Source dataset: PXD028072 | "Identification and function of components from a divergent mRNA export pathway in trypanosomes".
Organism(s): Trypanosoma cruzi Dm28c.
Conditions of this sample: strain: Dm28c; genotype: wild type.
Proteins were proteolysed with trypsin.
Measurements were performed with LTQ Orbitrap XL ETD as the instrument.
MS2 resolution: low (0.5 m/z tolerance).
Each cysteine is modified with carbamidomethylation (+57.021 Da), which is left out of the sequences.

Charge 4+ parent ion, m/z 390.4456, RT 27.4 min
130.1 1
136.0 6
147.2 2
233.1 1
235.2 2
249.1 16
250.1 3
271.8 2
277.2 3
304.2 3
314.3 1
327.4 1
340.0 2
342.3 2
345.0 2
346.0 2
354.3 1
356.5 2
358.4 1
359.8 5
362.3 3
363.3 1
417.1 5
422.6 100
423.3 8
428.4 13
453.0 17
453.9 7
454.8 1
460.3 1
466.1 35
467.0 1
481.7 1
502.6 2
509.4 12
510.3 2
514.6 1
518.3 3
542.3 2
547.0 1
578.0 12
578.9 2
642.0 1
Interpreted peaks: 304.2 y2 | 359.8 y5²⁺ | 417.1 y6²⁺ | 453.0 y7²⁺ | 509.4 y8²⁺ | 340.0 y8³⁺ | 578.0 y9²⁺ | 428.4 y10³⁺ | 466.1 y11³⁺ | 277.2 b2 | 249.1 a2 | 422.6 y10-H2O³⁺ or y10-NH3³⁺
Candidates, best first:
#1 YIQHLADREEER (prob. 50%)
#2 YLQHLADREEER (prob. 50%)
Measured neutral mass: 1557.753 Da